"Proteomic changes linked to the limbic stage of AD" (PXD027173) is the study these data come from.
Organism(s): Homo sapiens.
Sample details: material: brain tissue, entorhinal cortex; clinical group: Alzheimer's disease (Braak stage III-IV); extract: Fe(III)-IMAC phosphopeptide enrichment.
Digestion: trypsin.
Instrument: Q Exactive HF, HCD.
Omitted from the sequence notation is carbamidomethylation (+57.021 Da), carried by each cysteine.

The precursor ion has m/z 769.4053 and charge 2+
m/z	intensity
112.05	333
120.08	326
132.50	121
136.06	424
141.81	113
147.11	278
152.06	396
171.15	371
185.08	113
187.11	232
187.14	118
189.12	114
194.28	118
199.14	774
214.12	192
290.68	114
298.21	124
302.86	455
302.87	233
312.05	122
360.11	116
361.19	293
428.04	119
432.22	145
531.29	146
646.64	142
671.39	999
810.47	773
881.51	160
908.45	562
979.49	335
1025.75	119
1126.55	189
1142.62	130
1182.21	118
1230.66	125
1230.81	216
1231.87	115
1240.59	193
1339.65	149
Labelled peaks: b2 199.14; y7-H3PO4 810.47; y7 908.45; a2 171.15; y8 979.49; Imm-F 120.08; VNF internal 361.19; y1 147.11; y10 1240.59; VN internal 214.12; y9 1126.55; y8-H3PO4 881.51; VNFA internal 432.22; y10-H3PO4 1142.62; b3 298.21
Assignment: VVVNFAPT(+79.97)IQEIK (high, 99%)
Modified residues: phosphorylation on T8 | Molecular formula: C68H113N16O22P | Explained intensity: 47% | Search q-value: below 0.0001 | Protein: Neuronal growth regulator 1 (NEGR1, Q7Z3B1) | Order not fixed by the main ion series: P7-I12